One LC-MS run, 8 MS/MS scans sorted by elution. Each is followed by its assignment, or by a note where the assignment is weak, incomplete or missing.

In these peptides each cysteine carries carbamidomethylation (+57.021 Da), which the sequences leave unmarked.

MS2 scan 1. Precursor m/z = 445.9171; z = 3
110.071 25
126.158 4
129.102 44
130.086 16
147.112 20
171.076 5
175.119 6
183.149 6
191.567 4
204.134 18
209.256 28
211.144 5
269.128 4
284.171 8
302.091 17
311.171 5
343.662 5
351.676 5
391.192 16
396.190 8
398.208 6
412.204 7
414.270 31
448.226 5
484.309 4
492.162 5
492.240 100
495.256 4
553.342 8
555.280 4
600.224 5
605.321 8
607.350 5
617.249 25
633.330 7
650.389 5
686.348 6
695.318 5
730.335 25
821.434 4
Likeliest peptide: TDKAGNVHVPIGK
P(correct): 75%
Other candidates: TDKAGNVHVPLGK (prob. 15%)
Mass alone cannot separate the I and L versions.
Precursor neutral mass: 1334.729 Da
Labelled peaks for the first candidate:
* 129.102 = y1-H2O
* 414.270 = y4
* 110.071 = imm. H
* 147.112 = y1
* 204.134 = y2
* 130.086 = y1-NH3
* 412.204 = b8++
* 398.208 = b4-H2O
* 686.348 = b7
* 650.389 = y6

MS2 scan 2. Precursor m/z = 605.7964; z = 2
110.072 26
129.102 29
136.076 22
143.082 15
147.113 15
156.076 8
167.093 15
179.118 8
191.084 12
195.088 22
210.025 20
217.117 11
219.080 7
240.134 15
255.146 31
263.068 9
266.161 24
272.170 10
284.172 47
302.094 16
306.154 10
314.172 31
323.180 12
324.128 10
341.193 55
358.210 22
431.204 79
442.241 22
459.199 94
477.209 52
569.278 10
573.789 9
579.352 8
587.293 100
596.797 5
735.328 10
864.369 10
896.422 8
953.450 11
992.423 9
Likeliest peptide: M(+15.99)DYDAKLPGGK
P(correct): 90%
Bonds covered: 3 of 10; Organism: Liquorilactobacillus hordei; Precursor neutral mass: 1209.578 Da; Order not shown by the fragments: M1-D2, Y3-L7, P8-G10
Labelled peaks:
* 129.102 = y1-H2O
* 358.210 = y4
* 136.076 = imm. Y
* 147.113 = y1
* 263.068 = b2
* 596.797 = precursor-H2O++

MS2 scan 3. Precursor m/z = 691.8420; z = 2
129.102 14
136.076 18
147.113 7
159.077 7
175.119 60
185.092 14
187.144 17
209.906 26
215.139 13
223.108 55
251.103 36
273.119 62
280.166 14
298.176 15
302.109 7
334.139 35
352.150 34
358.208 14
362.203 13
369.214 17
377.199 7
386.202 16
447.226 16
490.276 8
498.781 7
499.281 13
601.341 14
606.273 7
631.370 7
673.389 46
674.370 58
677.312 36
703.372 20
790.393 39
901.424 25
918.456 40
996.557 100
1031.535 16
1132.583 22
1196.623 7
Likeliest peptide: SYTIQLADESQK
P(correct): 99%
Bonds covered: 8 of 11; Organism: Liquorilactobacillus hordei; Precursor neutral mass: 1381.669 Da; Order not shown by the fragments: S1-Y2, D8-E9, S10-Q11
Labelled peaks:
* 223.108 = a2
* 918.456 = y8
* 790.393 = y7
* 251.103 = b2
* 677.312 = y6
* 334.139 = b3-H2O
* 352.150 = b3
* 901.424 = y8-NH3
* 1132.583 = y10
* 136.076 = imm. Y
* 187.144 = int(TI-CO)
* 447.226 = b4-H2O
* 1031.535 = y9
* 129.102 = y1-H2O
* 215.139 = int(TI)
* 362.203 = y3
* 606.273 = y5
* 147.113 = y1
Likely interfering peptide: SANLPANIVQAQR (2+), giving b2 159.077, y1 175.119, b3 273.119, b4 386.202, y5 601.341, y9 996.557

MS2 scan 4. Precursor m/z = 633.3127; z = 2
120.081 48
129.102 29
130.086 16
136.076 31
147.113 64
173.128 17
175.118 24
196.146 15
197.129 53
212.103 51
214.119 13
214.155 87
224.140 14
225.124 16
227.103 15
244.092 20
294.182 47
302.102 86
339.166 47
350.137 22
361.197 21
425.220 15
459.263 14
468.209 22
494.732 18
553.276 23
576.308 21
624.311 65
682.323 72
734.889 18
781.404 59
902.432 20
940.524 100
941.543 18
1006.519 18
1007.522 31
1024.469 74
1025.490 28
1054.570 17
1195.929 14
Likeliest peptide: QLNEVEGAMFK
P(correct): 99%
Bonds covered: 7 of 10; Organism: Liquorilactobacillus hordei; Precursor neutral mass: 1264.611 Da; Order not shown by the fragments: Q1-L2, N3-E4, G7-A8
Labelled peaks:
* 214.155 = a2
* 1024.469 = y9
* 682.323 = y6
* 624.311 = precursor-H2O++
* 147.113 = y1
* 781.404 = y7
* 120.081 = imm. F
* 294.182 = y2
* 339.166 = b3-NH3
* 129.102 = y1-H2O
* 553.276 = y5
* 468.209 = b4-NH3
* 244.092 = int(NE)
* 130.086 = y1-NH3
* 225.124 = b2-NH3
* 425.220 = y3
* 224.140 = b2-H2O

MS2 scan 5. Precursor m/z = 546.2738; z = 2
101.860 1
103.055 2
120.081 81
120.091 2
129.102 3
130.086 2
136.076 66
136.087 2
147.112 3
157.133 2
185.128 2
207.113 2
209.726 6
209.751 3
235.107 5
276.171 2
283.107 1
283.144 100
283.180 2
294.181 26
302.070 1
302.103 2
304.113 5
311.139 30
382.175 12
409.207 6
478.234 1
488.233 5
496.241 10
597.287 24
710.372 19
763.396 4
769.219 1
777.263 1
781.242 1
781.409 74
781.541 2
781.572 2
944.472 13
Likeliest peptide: FYALTSDFK
P(correct): 99%
Bonds covered: 8 of 8; Organism: Liquorilactobacillus hordei; Precursor neutral mass: 1090.533 Da; Order not shown by the fragments: none
Labelled peaks:
* 283.144 = a2
* 120.081 = imm. F
* 781.409 = y7
* 136.076 = imm. Y
* 311.139 = b2
* 294.181 = y2
* 597.287 = y5
* 710.372 = y6
* 944.472 = y8
* 382.175 = b3
* 496.241 = y4
* 409.207 = y3
* 235.107 = int(YA)
* 304.113 = int(TSD)
* 763.396 = y7-H2O
* 129.102 = y1-H2O
* 147.112 = y1
* 276.171 = y2-H2O
* 157.133 = int(AL-CO)
* 207.113 = int(YA-CO)
* 130.086 = y1-NH3
* 185.128 = int(AL)
* 478.234 = y4-H2O

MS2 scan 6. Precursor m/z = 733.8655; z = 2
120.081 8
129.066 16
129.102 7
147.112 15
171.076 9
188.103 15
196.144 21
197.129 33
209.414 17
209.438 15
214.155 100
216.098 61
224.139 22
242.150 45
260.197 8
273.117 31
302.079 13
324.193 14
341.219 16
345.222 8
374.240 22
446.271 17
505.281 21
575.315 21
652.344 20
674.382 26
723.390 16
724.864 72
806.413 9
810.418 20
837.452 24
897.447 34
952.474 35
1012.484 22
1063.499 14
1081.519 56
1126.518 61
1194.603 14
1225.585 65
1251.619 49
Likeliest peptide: QIVNDSSAFMNLK
P(correct): 99%
Bonds covered: 11 of 12; Organism: Liquorilactobacillus hordei; Precursor neutral mass: 1465.716 Da; Order not shown by the fragments: Q1-I2
Labelled peaks:
* 214.155 = a2
* 724.864 = precursor-H2O++
* 1225.585 = y11
* 1126.518 = y10
* 242.150 = b2
* 897.447 = y8
* 224.139 = b2-H2O
* 1012.484 = y9
* 374.240 = y3
* 505.281 = y4
* 810.418 = y7
* 652.344 = y5
* 723.390 = y6
* 341.219 = b3
* 147.112 = y1
* 324.193 = b3-NH3
* 120.081 = imm. F
* 260.197 = y2
* 129.102 = y1-H2O

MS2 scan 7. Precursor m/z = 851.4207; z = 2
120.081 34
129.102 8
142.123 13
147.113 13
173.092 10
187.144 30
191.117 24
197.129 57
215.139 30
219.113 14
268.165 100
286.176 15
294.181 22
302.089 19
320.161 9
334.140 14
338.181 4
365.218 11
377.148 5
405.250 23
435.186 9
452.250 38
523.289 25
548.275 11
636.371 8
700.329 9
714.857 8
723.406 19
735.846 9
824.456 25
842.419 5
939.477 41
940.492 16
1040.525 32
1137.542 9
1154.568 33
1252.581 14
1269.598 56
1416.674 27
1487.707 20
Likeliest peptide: LTAFDNTDTSLASAFK
P(correct): 99%
Bonds covered: 14 of 15; Organism: Liquorilactobacillus hordei; Precursor neutral mass: 1700.827 Da; Order not shown by the fragments: L1-T2
Labelled peaks:
* 268.165 = b3-H2O
* 197.129 = b2-H2O
* 1269.598 = y12
* 939.477 = y9
* 452.250 = y4
* 120.081 = imm. F
* 1154.568 = y11
* 1040.525 = y10
* 187.144 = a2
* 215.139 = b2
* 1416.674 = y13
* 824.456 = y8
* 523.289 = y5
* 191.117 = int(AF-CO)
* 294.181 = y2
* 1487.707 = y14
* 723.406 = y7
* 286.176 = b3
* 334.140 = int(AFD)
* 219.113 = int(AF)
* 147.113 = y1
* 365.218 = y3
* 548.275 = b5
* 173.092 = int(TA)
* 435.186 = int(TAFD)
* 735.846 = y14-NH3++
* 700.329 = y13-NH3++
* 1137.542 = y11-NH3
* 320.161 = int(TAF)
* 636.371 = y6
* 129.102 = y1-H2O
* 842.419 = precursor-H2O++
* 377.148 = int(FDN)

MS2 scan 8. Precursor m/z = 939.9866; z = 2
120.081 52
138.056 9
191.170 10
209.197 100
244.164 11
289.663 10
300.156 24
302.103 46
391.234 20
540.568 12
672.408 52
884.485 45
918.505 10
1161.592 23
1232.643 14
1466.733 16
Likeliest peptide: ADLISFAGGYPDPALFPK
P(correct): 90%
Bonds covered: 8 of 17; Organism: Liquorilactobacillus hordei; Precursor neutral mass: 1877.959 Da; Order not shown by the fragments: A1-L3, S5-F6, G8-Y10, P11-D12, P13-L15, P17-K18
Labelled peaks:
* 120.081 = imm. F
* 672.408 = y6
* 884.485 = y8
* 300.156 = b3
* 1161.592 = y11
* 391.234 = y3
* 1466.733 = y14
* 1232.643 = y12
* 244.164 = y2

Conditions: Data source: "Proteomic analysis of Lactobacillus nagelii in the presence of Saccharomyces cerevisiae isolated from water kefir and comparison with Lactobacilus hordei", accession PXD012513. Label-free proteomics of water kefir lactic acid bacteria (Lactobacillus nagelii and Lactobacillus hordei) grown alone or in co-culture with Saccharomyces cerevisiae, to predict metabolic exchange between bacteria and yeast. Cultures were grown in water kefir medium for 10 h in triplicate; this dataset holds a single-culture L. hordei run. Sample conditions: organism: Liquorilactobacillus hordei; strain: TMW 1.1822; material: whole culture cells; treatment: none (single culture); time: 10 hour; medium: water kefir medium. The enzyme used for digestion was trypsin. The instrument was Q Exactive HF, and the fragmentation method was HCD.